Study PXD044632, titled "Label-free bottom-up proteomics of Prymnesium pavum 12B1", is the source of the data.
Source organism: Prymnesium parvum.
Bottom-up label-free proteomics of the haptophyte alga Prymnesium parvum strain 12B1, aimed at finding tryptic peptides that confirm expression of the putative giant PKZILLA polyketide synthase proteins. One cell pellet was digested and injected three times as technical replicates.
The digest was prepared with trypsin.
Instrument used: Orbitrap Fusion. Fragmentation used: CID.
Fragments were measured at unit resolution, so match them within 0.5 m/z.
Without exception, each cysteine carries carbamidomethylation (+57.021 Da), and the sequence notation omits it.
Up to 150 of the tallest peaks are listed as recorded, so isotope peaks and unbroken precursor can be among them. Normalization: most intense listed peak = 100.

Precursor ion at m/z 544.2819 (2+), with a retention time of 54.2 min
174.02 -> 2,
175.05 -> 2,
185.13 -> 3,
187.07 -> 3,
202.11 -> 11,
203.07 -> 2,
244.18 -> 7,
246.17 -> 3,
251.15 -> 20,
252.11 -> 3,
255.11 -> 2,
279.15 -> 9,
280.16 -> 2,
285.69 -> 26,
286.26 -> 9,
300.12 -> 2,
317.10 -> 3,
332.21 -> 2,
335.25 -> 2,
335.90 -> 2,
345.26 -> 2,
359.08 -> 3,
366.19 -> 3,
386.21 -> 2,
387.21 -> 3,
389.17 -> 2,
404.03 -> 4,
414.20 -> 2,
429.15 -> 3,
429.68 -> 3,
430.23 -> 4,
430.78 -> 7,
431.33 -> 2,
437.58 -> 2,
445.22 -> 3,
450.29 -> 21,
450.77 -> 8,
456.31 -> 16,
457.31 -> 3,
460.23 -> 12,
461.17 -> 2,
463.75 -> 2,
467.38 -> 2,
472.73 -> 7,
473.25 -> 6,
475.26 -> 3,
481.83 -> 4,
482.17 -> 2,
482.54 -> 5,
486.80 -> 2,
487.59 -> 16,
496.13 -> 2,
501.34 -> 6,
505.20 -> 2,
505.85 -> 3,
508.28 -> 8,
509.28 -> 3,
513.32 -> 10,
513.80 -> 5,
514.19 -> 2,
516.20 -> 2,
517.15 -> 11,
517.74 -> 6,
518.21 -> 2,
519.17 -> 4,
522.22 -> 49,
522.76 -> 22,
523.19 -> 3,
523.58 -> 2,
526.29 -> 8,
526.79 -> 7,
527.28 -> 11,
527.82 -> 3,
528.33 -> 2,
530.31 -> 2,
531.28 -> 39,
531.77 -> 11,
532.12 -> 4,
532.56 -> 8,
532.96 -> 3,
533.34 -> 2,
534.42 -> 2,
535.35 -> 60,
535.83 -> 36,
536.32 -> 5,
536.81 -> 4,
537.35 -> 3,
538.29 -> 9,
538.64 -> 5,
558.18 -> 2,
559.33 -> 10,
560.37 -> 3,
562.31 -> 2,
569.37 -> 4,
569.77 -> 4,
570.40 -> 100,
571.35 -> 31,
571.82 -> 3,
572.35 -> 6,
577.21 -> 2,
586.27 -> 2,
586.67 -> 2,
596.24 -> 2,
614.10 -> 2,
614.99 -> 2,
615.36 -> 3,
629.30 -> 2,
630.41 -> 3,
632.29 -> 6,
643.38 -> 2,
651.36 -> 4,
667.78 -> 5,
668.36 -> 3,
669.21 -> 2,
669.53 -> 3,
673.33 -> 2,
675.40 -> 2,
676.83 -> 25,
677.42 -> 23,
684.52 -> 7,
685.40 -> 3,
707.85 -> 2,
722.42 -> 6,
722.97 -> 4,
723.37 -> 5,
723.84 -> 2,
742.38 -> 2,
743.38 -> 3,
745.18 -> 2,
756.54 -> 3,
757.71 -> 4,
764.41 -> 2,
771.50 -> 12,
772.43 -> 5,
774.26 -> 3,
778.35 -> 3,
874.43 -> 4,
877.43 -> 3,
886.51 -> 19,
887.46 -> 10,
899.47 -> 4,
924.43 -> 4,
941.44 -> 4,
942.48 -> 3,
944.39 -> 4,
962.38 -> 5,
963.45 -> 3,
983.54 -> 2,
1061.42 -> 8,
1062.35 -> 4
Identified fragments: 185.13 = b2-NH3, 202.11 = b2, 246.17 = y2, 285.69 = y5^2, 317.10 = b3, 387.21 = b4-NH3, 456.31 = y4, 457.31 = y4 13C, 487.59 = y9^2, 519.17 = b5, 535.35 = precursor-H2O^2, 569.37 = y5, 632.29 = b6, 684.52 = y6, 685.40 = y6 13C, 771.50 = y7, 772.43 = y7 13C, 886.51 = y8, 887.46 = y8 13C, 924.43 = b9-NH3, 941.44 = b9, 942.48 = b9 13C
Interpretation: NSDSDLPLVK
Assignment confidence: 99%
Alternatives: -
Mods: none
Elemental formula: C46H78N12O18
Theoretical neutral mass: 1086.5557 Da
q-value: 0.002
Protein match: Bestrophin homolog (AB1Y20_016817, A0AB34IC65)
Protein positions: 299-308